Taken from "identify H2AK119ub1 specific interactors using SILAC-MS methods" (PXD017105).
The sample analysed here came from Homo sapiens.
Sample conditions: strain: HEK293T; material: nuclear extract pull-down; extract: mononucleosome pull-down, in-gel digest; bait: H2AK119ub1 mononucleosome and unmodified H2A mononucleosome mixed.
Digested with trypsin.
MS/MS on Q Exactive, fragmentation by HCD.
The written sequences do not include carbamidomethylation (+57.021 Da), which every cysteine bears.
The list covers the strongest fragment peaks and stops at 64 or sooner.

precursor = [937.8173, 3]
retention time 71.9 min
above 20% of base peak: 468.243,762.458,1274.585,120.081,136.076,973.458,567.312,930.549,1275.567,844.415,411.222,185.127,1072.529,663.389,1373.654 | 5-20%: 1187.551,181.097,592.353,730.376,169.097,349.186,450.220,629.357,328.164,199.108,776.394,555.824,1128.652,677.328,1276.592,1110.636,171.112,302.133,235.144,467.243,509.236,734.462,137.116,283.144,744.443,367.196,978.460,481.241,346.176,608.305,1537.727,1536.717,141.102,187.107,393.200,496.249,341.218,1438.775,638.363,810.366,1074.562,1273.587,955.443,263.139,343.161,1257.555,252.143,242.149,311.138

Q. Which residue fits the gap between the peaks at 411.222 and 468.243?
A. The residue matching the gap of 57.021 is glycine (G), residue mass 57.021.

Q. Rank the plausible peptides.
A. K[Label:13C(6)15N(2)]DGLGLAVPAPTFYVSDVENYVGPER[Label:13C(6)15N(4)]
Confidence: very strong

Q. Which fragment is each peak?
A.
120.081 → immonium F
136.076 → immonium Y
141.102 → int(PA-CO)
169.097 → int(PA)
171.112 → int(GL)
181.097 → int(PT-H2O)
185.127 → y1
187.107 → int(VS)
199.108 → int(PT)
235.144 → int(YV-CO)
242.149 → int(GLA)
252.143 → b2
263.139 → int(YV)
283.144 → int(FY-CO)
302.133 → int(VSD)
311.138 → int(FY)
328.164 → int(PTF-H2O)
341.218 → int(GLGL)
343.161 → int(VEN)
346.176 → int(PTF)
367.196 → int(PAPT)
411.222 → y3
468.243 → y4
509.236 → int(PTFY)
555.824 → b12-H2O++
567.312 → y5
592.353 → b6
608.305 → int(PTFYV)
629.357 → b13-H2O++
638.363 → b13++
663.389 → b7
677.328 → int(PAPTFY)
730.376 → y6
734.462 → a8
744.443 → b8-H2O
762.458 → b8
844.415 → y7
930.549 → b10
955.443 → y8-H2O
973.458 → y8
1072.529 → y9
1110.636 → b12-H2O
1128.652 → b12
1187.551 → y10
1257.555 → y11-NH3
1274.585 → y11
1373.654 → y12
1438.775 → b14
1536.717 → y13
1537.727 → y13 isotope